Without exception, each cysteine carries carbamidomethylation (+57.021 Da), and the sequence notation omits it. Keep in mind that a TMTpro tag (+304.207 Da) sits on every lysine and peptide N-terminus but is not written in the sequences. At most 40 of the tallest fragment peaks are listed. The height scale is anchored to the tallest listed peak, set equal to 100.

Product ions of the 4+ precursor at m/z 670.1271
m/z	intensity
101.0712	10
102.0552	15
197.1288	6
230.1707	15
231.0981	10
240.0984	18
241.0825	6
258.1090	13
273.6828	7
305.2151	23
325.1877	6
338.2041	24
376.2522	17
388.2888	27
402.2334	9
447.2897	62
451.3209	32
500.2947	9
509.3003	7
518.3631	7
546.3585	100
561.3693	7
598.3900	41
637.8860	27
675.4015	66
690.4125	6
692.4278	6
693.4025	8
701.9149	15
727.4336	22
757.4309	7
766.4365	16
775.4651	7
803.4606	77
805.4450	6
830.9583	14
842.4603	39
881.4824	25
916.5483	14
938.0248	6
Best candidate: AAVEQLTEEQKN[Deamidated]EFK (firm, 98%)
Modifications: deamidation on N12 | Share of listed intensity explained: 85% | Backbone bonds with an ion: 14 of 14 | Organism: Mus musculus | Order taken from the database: none
What each peak is:
m/z 451.32: y(1)
m/z 598.39: y(2)
m/z 727.43: y(3)
m/z 842.46: y(4)
m/z 637.89: y(5)^2
m/z 701.91: y(6)^2
m/z 766.44: y(7)^2
m/z 830.96: y(8)^2
m/z 881.48: y(9)^2
m/z 938.02: y(10)^2
m/z 376.25: b(1)
m/z 447.29: b(2)
m/z 546.36: b(3)
m/z 675.40: b(4)
m/z 803.46: b(5)
m/z 916.55: b(6)
m/z 693.40: y(6)-NH3^2
m/z 757.43: y(7)-H2O^2
m/z 518.36: a(3)
m/z 775.47: a(5)
m/z 231.10: int TE
m/z 240.10: int EQ-H2O
m/z 258.11: int EQ
m/z 561.37: int QK
m/z 690.41: int EQK
m/z 805.45: int EQKN[Deamidated]
m/z 101.07: immonium Q
m/z 102.06: immonium E
m/z 305.22: intact tag

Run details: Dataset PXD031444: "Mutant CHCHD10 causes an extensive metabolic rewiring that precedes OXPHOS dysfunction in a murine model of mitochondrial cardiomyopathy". This one is from Mus musculus. The sample: material: heart. Peptides were generated by digestion with trypsin. Fragmentation was carried out by HCD, with Orbitrap Fusion Lumos as the instrument.